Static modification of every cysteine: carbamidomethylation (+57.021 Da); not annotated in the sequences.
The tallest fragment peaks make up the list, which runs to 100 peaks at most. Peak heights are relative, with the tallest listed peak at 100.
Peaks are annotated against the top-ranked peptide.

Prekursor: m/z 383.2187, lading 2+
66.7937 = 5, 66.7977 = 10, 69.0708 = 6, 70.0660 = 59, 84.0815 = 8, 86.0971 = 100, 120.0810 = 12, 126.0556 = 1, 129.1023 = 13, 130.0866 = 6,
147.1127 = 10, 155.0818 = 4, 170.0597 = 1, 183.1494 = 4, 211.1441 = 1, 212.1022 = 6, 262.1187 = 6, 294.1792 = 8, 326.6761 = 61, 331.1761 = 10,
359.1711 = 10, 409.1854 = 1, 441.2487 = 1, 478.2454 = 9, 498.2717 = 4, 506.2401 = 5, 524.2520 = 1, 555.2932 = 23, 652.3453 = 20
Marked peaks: 70.0660 is Imm-P, 84.0815 is Imm-K-NH3, 86.0971 is Imm-L/I, 120.0810 is Imm-F, 129.1023 is y1-H2O, 130.0866 is y1-NH3, 147.1127 is y1, 155.0818 is int(PG), 183.1494 is a2, 211.1441 is b2, 212.1022 is int(PGG), 262.1187 is int(GGF), 294.1792 is y2, 326.6761 is y6^2, 359.1711 is int(PGGF), 409.1854 is int(GGFF), 441.2487 is y3, 498.2717 is y4, 506.2401 is int(PGGFF), 555.2932 is y5, 652.3453 is y6
Proposed sequence: IPGGFFK
Assignment confidence: high
Alternatives: -
Precursor mass error: +1.0 ppm; Protein match: Polyribonucleotide nucleotidyltransferase (pnp, B8GWZ0); Position in protein: 73-79

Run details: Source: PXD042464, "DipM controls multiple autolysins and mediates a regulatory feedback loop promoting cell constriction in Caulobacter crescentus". The analysed material came from Caulobacter vibrioides. Experimental condition: strain: NA1000 derivative; material: cells; extract: anti-FLAG co-immunoprecipitation after formaldehyde crosslinking. The digest was prepared with trypsin. The measurements used Q Exactive Plus as the mass spectrometer and HCD for fragmentation.